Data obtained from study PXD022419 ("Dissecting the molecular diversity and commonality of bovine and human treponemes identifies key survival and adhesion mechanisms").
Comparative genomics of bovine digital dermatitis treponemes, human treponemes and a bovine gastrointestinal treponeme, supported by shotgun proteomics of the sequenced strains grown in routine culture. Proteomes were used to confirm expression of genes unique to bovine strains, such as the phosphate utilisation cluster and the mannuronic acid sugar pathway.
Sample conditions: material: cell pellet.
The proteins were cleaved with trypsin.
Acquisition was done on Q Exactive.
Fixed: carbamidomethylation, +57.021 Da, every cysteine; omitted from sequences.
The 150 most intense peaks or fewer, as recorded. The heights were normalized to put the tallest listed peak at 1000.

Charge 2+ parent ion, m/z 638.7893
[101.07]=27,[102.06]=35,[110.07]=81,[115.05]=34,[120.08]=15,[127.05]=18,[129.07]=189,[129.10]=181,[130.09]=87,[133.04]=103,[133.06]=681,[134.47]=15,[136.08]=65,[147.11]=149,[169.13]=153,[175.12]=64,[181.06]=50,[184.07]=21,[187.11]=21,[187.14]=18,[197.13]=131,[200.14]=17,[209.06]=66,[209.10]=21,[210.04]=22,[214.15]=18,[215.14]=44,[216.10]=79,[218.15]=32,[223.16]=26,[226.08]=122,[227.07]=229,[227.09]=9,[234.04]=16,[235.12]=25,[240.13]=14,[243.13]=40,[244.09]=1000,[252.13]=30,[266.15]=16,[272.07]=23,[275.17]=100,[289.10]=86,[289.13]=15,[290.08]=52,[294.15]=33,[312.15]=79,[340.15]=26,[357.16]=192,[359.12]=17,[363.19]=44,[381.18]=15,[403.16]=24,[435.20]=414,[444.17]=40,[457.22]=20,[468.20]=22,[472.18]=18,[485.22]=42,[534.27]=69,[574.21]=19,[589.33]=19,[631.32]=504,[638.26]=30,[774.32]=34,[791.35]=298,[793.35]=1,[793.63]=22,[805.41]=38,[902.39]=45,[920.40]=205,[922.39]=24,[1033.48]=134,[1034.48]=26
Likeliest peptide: DQIECPVCGAK
Posterior probability: 0.99
Close rivals: none found
Theoretical neutral mass: 1275.5588 Da
Precursor mass error: +4.1 ppm
Share of listed intensity explained: 73%
Bond coverage: 9 of 10
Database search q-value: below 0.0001
From protein: DUF2225 domain-containing protein (HMPREF9195_01828, A0AA87TED6)
Residues whose order the peaks leave open: D1-Q2
Peak assignments: imm. Q at 101.07, imm. E at 102.06, internal-GA at 129.07, y1-H2O at 129.10, y1-NH3 at 130.09, imm. C(cam) at 133.04, y1 at 147.11, internal-PV-CO at 169.13, internal-PV at 197.13, y2-H2O at 200.14, internal-IE-CO at 215.14, a2 at 216.10, y2 at 218.15, b2-H2O at 226.08, b2-NH3 at 227.07, b2-H2O iso1 at 227.09, internal-IE at 243.13, b2 at 244.09, internal-EC-H2O at 272.07, y3 at 275.17, internal-CGA at 289.10, internal-EC at 290.08, b3-NH3 at 340.15, internal-CPV at 357.16, internal-IEC at 403.16, y4 at 435.20, internal-PVCGA at 485.22, y5 at 534.27, y6 at 631.32, y7-NH3 at 774.32, y7 at 791.35, y8-H2O at 902.39, y8 at 920.40, y9 at 1033.48, y9 iso1 at 1034.48